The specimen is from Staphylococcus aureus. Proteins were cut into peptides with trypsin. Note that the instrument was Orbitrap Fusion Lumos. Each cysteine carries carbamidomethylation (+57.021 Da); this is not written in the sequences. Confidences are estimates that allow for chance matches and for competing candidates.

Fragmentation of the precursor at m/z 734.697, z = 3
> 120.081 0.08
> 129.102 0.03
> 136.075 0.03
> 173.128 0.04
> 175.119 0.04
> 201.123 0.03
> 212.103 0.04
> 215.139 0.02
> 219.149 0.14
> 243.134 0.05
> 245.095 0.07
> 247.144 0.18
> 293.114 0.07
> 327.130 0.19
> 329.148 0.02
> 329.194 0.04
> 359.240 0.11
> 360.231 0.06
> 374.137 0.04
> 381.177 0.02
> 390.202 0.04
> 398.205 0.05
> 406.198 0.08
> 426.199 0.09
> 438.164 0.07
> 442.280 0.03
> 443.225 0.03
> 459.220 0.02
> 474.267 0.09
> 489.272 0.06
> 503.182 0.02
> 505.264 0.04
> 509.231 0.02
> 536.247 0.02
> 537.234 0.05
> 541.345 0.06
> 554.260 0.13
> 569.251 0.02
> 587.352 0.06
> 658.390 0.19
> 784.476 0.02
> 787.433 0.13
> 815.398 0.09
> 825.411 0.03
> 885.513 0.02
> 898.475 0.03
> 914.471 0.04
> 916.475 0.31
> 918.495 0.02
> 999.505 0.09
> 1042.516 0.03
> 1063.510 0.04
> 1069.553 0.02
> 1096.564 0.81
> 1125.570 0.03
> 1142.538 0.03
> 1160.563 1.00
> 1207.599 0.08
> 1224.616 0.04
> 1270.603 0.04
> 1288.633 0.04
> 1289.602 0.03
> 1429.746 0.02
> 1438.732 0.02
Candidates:
- VFLEPNDVQPM(ox)EEAIDALR (very strong, 99%)
PTMs: oxidation on M11 | Matched intensity: 78% | Cleavages seen: 14 of 18 | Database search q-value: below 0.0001 | Order not fixed by the main ion series: V1-F2, P5-D7, A17-L18
Peak assignments:
> 120.081 0.08 "imm(F)"
> 129.102 0.03 "unknown"
> 136.075 0.03 "unknown"
> 173.128 0.04 "unknown"
> 175.119 0.04 "y1"
> 201.123 0.03 "unknown"
> 212.103 0.04 "int. PN"
> 215.139 0.02 "int. LE-CO"
> 219.149 0.14 "a2"
> 243.134 0.05 "int. LE"
> 245.095 0.07 "int. PM(ox)"
> 247.144 0.18 "b2"
> 293.114 0.07 "unknown"
> 327.130 0.19 "int. PND"
> 329.148 0.02 "int. NDV"
> 329.194 0.04 "unknown"
> 359.240 0.11 "y3"
> 360.231 0.06 "b3"
> 374.137 0.04 "int. PM(ox)E"
> 381.177 0.02 "unknown"
> 390.202 0.04 "int. FLE"
> 398.205 0.05 "unknown"
> 406.198 0.08 "unknown"
> 426.199 0.09 "int. PNDV"
> 438.164 0.07 "unknown"
> 442.280 0.03 "unknown"
> 443.225 0.03 "unknown"
> 459.220 0.02 "unknown"
> 474.267 0.09 "y4"
> 489.272 0.06 "b4"
> 503.182 0.02 "int. PM(ox)EE"
> 505.264 0.04 "unknown"
> 509.231 0.02 "unknown"
> 536.247 0.02 "unknown"
> 537.234 0.05 "unknown"
> 541.345 0.06 "unknown"
> 554.260 0.13 "int. PNDVQ"
> 569.251 0.02 "unknown"
> 587.352 0.06 "y5"
> 658.390 0.19 "y6"
> 784.476 0.02 "unknown"
> 787.433 0.13 "y7"
> 815.398 0.09 "b7"
> 825.411 0.03 "unknown"
> 885.513 0.02 "unknown"
> 898.475 0.03 "unknown"
> 914.471 0.04 "b8"
> 916.475 0.31 "y8"
> 918.495 0.02 "unknown"
> 999.505 0.09 "unknown"
> 1042.516 0.03 "b9"
> 1063.510 0.04 "y9"
> 1069.553 0.02 "unknown"
> 1096.564 0.81 "y10-CH4SO"
> 1125.570 0.03 "unknown"
> 1142.538 0.03 "unknown"
> 1160.563 1.00 "y10"
> 1207.599 0.08 "unknown"
> 1224.616 0.04 "y11-CH4SO"
> 1270.603 0.04 "y11-H2O"
> 1288.633 0.04 "y11"
> 1289.602 0.03 "unknown"
> 1429.746 0.02 "unknown"
> 1438.732 0.02 "unknown"